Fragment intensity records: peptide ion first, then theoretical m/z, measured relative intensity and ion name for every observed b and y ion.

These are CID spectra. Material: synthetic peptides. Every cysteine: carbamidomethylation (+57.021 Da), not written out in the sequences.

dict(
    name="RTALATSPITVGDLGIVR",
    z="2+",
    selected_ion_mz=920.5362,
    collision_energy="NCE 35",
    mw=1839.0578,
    peaks=[(258.16, 1, "b2"), (274.19, 3, "y2"), (387.27, 1, "y3"), (442.28, 3, "b4"), (444.29, 3, "y4"), (456.27, 3, "b9²⁺"), (465.27, 2, "y9²⁺"), (513.31, 5, "b5"), (557.38, 90, "y5"), (570.34, 3, "y11²⁺"), (613.86, 1, "y12²⁺"), (614.36, 4, "b6"), (642.35, 7, "b13²⁺"), (664.38, 2, "y13²⁺"), (672.40, 5, "y6"), (701.39, 7, "b7"), (727.40, 5, "b15²⁺"), (729.43, 6, "y7"), (756.44, 8, "y15²⁺"), (798.45, 6, "b8"), (828.49, 10, "y8"), (833.48, 2, "b17²⁺"), (842.49, 1, "y17²⁺"), (911.53, 85, "b9"), (929.54, 4, "y9"), (1012.58, 4, "b10"), (1042.63, 3, "y10"), (1111.65, 5, "b11"), (1139.68, 13, "y11"), (1168.67, 3, "b12"), (1226.71, 9, "y12"), (1283.70, 100, "b13"), (1327.76, 4, "y13"), (1396.78, 2, "b14"), (1398.80, 4, "y14"), (1453.80, 4, "b15"), (1566.89, 5, "b16"), (1582.92, 3, "y16"), (1665.95, 10, "b17"), (1683.96, 4, "y17")]
)

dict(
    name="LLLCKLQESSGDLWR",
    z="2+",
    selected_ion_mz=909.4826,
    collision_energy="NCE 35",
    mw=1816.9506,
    peaks=[(340.26, 6, "b3"), (361.20, 6, "y2"), (410.70, 2, "y7²⁺"), (435.27, 1, "b7²⁺"), (474.28, 54, "y3"), (475.22, 12, "y8²⁺"), (500.29, 12, "b4"), (539.25, 1, "y9²⁺"), (543.30, 1, "b9²⁺"), (589.31, 10, "y4"), (595.79, 2, "y10²⁺"), (615.33, 1, "b11²⁺"), (628.39, 15, "b5"), (646.33, 23, "y5"), (659.84, 11, "y11²⁺"), (729.39, 2, "b13²⁺"), (733.36, 37, "y6"), (739.86, 67, "y12²⁺"), (741.47, 60, "b6"), (796.40, 100, "y13²⁺"), (820.39, 90, "y7"), (822.43, 6, "b14²⁺"), (852.94, 12, "y14²⁺"), (869.53, 46, "b7"), (949.44, 65, "y8"), (998.57, 29, "b8"), (1077.50, 90, "y9"), (1085.60, 13, "b9"), (1172.63, 11, "b10"), (1190.58, 98, "y10"), (1229.66, 3, "b11"), (1318.68, 31, "y11"), (1344.68, 32, "b12"), (1457.77, 7, "b13"), (1478.71, 14, "y12"), (1591.79, 4, "y13"), (1643.85, 13, "b14")]
)

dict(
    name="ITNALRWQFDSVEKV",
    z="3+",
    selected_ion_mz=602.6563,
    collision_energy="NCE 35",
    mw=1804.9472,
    peaks=[(188.12, 1, "y3²⁺"), (215.14, 9, "b2"), (246.18, 2, "y2"), (281.17, 1, "y5²⁺"), (329.18, 2, "b3"), (335.21, 2, "b6²⁺"), (375.22, 2, "y3"), (400.22, 7, "b4"), (412.21, 1, "y7²⁺"), (428.25, 2, "b7²⁺"), (474.29, 3, "y4"), (476.24, 1, "y8²⁺"), (492.27, 8, "b8²⁺"), (513.30, 3, "b5"), (561.32, 8, "y5"), (565.81, 10, "b9²⁺"), (569.28, 5, "y9²⁺"), (623.32, 3, "b10²⁺"), (647.33, 8, "y10²⁺"), (666.84, 1, "b11²⁺"), (669.40, 3, "b6"), (676.35, 9, "y6"), (703.88, 28, "y11²⁺"), (716.37, 2, "b12²⁺"), (739.39, 28, "y12²⁺"), (780.89, 10, "b13²⁺"), (796.41, 100, "y13²⁺"), (823.42, 11, "y7"), (844.94, 6, "b14²⁺"), (846.94, 57, "y14²⁺"), (855.48, 2, "b7"), (951.48, 1, "y8"), (983.54, 2, "b8"), (1130.61, 1, "b9"), (1137.56, 1, "y9"), (1245.64, 1, "b10"), (1293.66, 1, "y10"), (1332.67, 1, "b11"), (1406.74, 1, "y11"), (1431.74, 1, "b12"), (1560.78, 1, "b13")]
)

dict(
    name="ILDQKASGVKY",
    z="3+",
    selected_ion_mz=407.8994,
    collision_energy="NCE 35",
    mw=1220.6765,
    peaks=[(182.08, 1, "y1"), (205.13, 1, "y3²⁺"), (227.18, 10, "b2"), (233.64, 1, "y4²⁺"), (277.15, 1, "y5²⁺"), (299.68, 1, "b5²⁺"), (310.18, 1, "y2"), (312.67, 1, "y6²⁺"), (335.20, 1, "b6²⁺"), (342.20, 4, "b3"), (376.72, 1, "y7²⁺"), (378.72, 1, "b7²⁺"), (440.75, 11, "y8²⁺"), (456.76, 1, "b9²⁺"), (466.27, 1, "y4"), (470.26, 1, "b4"), (498.26, 100, "y9²⁺"), (520.81, 1, "b10²⁺"), (553.30, 2, "y5"), (554.80, 24, "y10²⁺"), (598.36, 1, "b5"), (624.34, 1, "y6"), (669.39, 1, "b6"), (752.43, 1, "y7"), (756.43, 1, "b7"), (813.45, 1, "b8"), (880.49, 1, "y8"), (912.51, 1, "b9"), (995.52, 1, "y9")]
)

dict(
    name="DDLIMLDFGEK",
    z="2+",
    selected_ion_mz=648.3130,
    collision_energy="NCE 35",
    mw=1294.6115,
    peaks=[(231.06, 2, "b2"), (276.16, 3, "y2"), (298.14, 3, "y5²⁺"), (333.18, 7, "y3"), (344.15, 35, "b3"), (420.20, 1, "y7²⁺"), (457.23, 36, "b4"), (480.25, 8, "y4"), (533.29, 17, "y9²⁺"), (588.27, 22, "b5"), (590.80, 7, "y10²⁺"), (595.27, 29, "y5"), (701.35, 18, "b6"), (708.36, 26, "y6"), (816.38, 5, "b7"), (839.40, 100, "y7"), (952.48, 31, "y8"), (963.45, 10, "b8"), (1020.47, 4, "b9"), (1065.56, 7, "y9"), (1149.51, 9, "b10"), (1180.59, 1, "y10")]
)

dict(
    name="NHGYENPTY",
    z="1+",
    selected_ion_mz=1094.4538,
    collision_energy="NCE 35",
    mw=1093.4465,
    peaks=[(309.13, 2, "b3"), (380.18, 10, "y3"), (472.19, 11, "b4"), (494.22, 5, "y4"), (601.24, 32, "b5"), (623.27, 2, "y5"), (715.28, 100, "b6"), (786.33, 4, "y6"), (812.33, 9, "b7"), (843.35, 23, "y7"), (913.38, 20, "b8"), (980.41, 21, "y8")]
)

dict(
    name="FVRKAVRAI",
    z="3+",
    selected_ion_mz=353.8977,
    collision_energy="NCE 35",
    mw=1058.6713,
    peaks=[(132.10, 2, "y1"), (202.13, 1, "b3²⁺"), (203.14, 1, "y2"), (229.66, 2, "y4²⁺"), (247.14, 5, "b2"), (265.18, 8, "y5²⁺"), (266.17, 13, "b4²⁺"), (301.69, 32, "b5²⁺"), (329.22, 2, "y6²⁺"), (359.24, 17, "y3"), (403.25, 2, "b3"), (407.27, 65, "y7²⁺"), (429.28, 6, "b7²⁺"), (456.81, 100, "y8²⁺"), (458.31, 38, "y4"), (464.80, 9, "b8²⁺"), (529.35, 23, "y5"), (531.34, 18, "b4"), (602.38, 1, "b5"), (657.44, 1, "y6"), (701.45, 1, "b6"), (813.54, 1, "y7")]
)

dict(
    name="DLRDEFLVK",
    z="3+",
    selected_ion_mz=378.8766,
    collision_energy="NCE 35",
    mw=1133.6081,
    peaks=[(123.59, 1, "y2²⁺"), (147.11, 17, "y1"), (180.14, 5, "y3²⁺"), (193.11, 7, "b3²⁺"), (229.12, 18, "b2"), (246.18, 37, "y2"), (253.67, 26, "y4²⁺"), (315.15, 56, "b5²⁺"), (318.19, 11, "y5²⁺"), (359.27, 100, "y3"), (385.22, 10, "b3"), (388.68, 21, "b6²⁺"), (445.22, 50, "b7²⁺"), (453.76, 100, "y7²⁺"), (494.76, 57, "b8²⁺"), (500.25, 15, "b4"), (506.33, 37, "y4"), (510.30, 29, "y8²⁺"), (629.29, 30, "b5"), (635.38, 3, "y5"), (750.40, 2, "y6"), (776.36, 10, "b6"), (889.44, 2, "b7")]
)

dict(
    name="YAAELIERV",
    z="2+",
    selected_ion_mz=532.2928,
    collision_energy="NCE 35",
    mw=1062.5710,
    peaks=[(235.11, 34, "b2"), (274.19, 10, "y2"), (306.14, 13, "b3"), (315.20, 1, "y5²⁺"), (379.72, 1, "y6²⁺"), (403.23, 39, "y3"), (415.24, 10, "y7²⁺"), (435.19, 24, "b4"), (450.76, 3, "y8²⁺"), (473.75, 100, "b8²⁺"), (516.31, 61, "y4"), (548.27, 17, "b5"), (629.40, 49, "y5"), (661.36, 18, "b6"), (758.44, 28, "y6"), (790.40, 5, "b7"), (829.48, 77, "y7"), (900.51, 6, "y8"), (946.50, 8, "b8")]
)

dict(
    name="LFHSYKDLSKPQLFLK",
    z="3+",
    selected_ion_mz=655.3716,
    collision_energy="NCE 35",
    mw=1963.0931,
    peaks=[(204.14, 1, "y3²⁺"), (243.13, 6, "b4²⁺"), (260.20, 6, "y2"), (261.16, 9, "b2"), (324.66, 2, "b5²⁺"), (373.23, 41, "y6²⁺"), (398.22, 20, "b3"), (407.27, 10, "y3"), (437.28, 10, "y7²⁺"), (446.22, 4, "b7²⁺"), (485.25, 11, "b4"), (520.35, 6, "y4"), (537.34, 59, "y9²⁺"), (546.28, 10, "b9²⁺"), (610.33, 62, "b10²⁺"), (648.31, 18, "b5"), (648.41, 18, "y5"), (658.85, 1, "b11²⁺"), (658.90, 1, "y11²⁺"), (722.88, 18, "b12²⁺"), (740.43, 36, "y12²⁺"), (745.46, 94, "y6"), (776.41, 8, "b6"), (779.42, 32, "b13²⁺"), (783.95, 82, "y13²⁺"), (852.48, 100, "y14²⁺"), (852.96, 100, "b14²⁺"), (873.56, 19, "y7"), (891.44, 22, "b7"), (909.50, 36, "b15²⁺"), (926.01, 12, "y15²⁺"), (960.59, 6, "y8"), (1004.52, 8, "b8"), (1073.67, 5, "y9"), (1091.55, 7, "b9"), (1188.70, 2, "y10"), (1219.65, 5, "b10"), (1444.76, 1, "b12"), (1479.86, 1, "y12")]
)